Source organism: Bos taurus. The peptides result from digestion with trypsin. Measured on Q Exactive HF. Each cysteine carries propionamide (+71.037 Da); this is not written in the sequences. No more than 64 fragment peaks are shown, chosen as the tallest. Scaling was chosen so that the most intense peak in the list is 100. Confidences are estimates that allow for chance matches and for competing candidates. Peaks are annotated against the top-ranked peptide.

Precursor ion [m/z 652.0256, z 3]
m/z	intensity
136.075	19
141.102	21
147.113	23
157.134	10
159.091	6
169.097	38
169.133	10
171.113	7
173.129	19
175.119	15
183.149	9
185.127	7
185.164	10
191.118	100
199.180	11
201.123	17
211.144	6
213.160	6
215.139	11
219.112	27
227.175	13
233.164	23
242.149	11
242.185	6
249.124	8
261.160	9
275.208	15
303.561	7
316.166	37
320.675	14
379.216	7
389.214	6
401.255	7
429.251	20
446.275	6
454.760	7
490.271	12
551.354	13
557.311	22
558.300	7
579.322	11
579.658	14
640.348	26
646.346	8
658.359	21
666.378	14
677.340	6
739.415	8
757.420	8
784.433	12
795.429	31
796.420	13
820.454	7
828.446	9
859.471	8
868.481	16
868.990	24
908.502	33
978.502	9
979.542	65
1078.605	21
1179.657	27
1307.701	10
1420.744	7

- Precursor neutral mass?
  1953.055 Da, i.e. (m/z − 1.00728) × 3.

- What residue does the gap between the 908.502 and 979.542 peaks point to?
  That is a gap of 71.040, so it matches alanine (A) (residue mass 71.037).

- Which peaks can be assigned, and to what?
  147.113 is y1; 275.208 is y2; 551.354 is y4; 666.378 is y5; 795.429 is y6; 908.502 is y7; 454.760 is y7(2+); 979.542 is y8; 490.271 is y8(2+); 1078.605 is y9; 1179.657 is y10; 1307.701 is y11; 784.433 is y13(2+); 868.481 is y15(2+); 579.322 is y15(3+); 219.112 is b2; 316.166 is b3; 389.214 is y6-H2O(2+); 859.471 is y15-H2O(2+); 191.118 is a2; 646.346 is parent-NH3(3+); 141.102 is int. PA-CO; 157.134 is int. AL-CO; 169.097 is int. PA; 171.113 is int. VA; 173.129 is int. TV-CO; 185.127 is int. AL; 201.123 is int. TV; 233.164 is int. FL-CO; 242.149 is int. LQ; 242.185 is int. LK; 261.160 is int. FL; 429.251 is int. PAFL; 136.075 is Y immonium; 579.658 is y15(3+)+i; 868.990 is y15(2+)+i

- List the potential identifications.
  AFPAFLQTVALEDYLKK
P(correct): 0.99